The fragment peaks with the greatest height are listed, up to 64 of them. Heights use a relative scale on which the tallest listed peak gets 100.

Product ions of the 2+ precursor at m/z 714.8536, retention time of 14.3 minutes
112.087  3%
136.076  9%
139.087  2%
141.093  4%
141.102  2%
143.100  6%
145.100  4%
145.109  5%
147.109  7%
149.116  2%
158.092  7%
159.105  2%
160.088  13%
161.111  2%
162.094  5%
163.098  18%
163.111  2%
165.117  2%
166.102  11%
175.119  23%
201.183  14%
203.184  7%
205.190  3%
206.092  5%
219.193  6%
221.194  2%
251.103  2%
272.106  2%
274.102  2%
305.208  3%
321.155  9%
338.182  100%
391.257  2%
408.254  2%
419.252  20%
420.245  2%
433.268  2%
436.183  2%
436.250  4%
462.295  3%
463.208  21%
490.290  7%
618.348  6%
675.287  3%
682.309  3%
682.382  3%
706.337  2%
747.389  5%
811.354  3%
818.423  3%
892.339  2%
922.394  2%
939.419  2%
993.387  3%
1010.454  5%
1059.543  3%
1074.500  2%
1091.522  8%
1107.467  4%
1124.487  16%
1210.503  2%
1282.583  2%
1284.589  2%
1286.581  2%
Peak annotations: 112.087: R-NH3 immonium; 136.076: Y immonium; 158.092: y1-NH3; 175.119: y1; 274.102: int SAD; 321.155: y2-NH3; 338.182: y2; 391.257: a1; 419.252: b1; 436.183: y3-NH3; 462.295: a2; 490.290: b2; 618.348: b3; 682.309: y6; 706.337: precursor-NH3 2+; 747.389: b4; 811.354: y7; 818.423: b5; 922.394: y8-NH3; 939.419: y8; 1010.454: y9; 1074.500: b8-NH3; 1091.522: b8
Candidates, best first: {"[+304.2054]-NAQEASADYR": "firm, 99%"}
Mods: an iTRAQ 8-plex tag on the N-terminus
Precursor mass error: -1.5 ppm
Bond coverage: 7 of 9
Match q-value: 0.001
Taxon: Microcystis aeruginosa
Precursor neutral mass: 1427.693 Da
Order taken from the database: S6-D8

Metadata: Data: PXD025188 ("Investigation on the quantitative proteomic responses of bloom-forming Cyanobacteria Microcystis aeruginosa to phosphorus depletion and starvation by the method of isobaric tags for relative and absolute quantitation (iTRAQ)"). Sample species: Microcystis aeruginosa. Experimental condition: strain: FACHB-905; material: cells; medium: BG-11 with varied phosphorus; time: 7 days; mixed conditions: phosphorus 5.4 mg/L (2 replicates), 0.054 mg/L (3 replicates), 0 mg/L (3 replicates); fraction: SCX fraction 6. Protease used: trypsin. The measurements used Q Exactive HF as the mass spectrometer and HCD for fragmentation.